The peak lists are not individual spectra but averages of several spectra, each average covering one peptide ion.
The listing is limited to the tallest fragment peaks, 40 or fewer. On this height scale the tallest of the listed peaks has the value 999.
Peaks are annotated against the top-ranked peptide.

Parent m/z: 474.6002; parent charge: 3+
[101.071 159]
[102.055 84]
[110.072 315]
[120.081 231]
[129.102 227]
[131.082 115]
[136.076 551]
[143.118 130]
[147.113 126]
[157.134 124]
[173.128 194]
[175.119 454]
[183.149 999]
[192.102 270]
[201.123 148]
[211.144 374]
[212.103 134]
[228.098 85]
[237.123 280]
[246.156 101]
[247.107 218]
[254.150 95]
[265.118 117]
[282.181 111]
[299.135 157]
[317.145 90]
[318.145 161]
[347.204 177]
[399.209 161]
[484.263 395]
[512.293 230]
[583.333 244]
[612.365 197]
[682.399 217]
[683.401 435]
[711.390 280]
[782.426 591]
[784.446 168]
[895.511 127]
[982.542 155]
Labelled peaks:
y1 +R 175.12
y2 +A 246.16
y3 +T 347.20
y4 +H 484.26
y5 +V 583.33
y7 +AQ 782.43
y8 +I 895.51
y9 +S 982.54
b2 +PL 211.14
b3 +A 282.18
a2 183.15
parent²⁺ 711.39
SI-CO internal 173.13
SI internal 201.12
ASAS internal 317.15
imm Q 101.07
imm H 110.07
Best match: PLASASIAQVHTAR
Estimated confidence: high
Elemental formula: C61H104N20O19
Calculated monoisotopic mass: 1420.7787 Da
Cleavages seen: 10 of 13
Protein's organism: Escherichia coli
Residues the ladder does not order: P1-L2, S4-A5, A8-Q9

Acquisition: Taxonomy: Escherichia coli. Ions fragmented via HCD.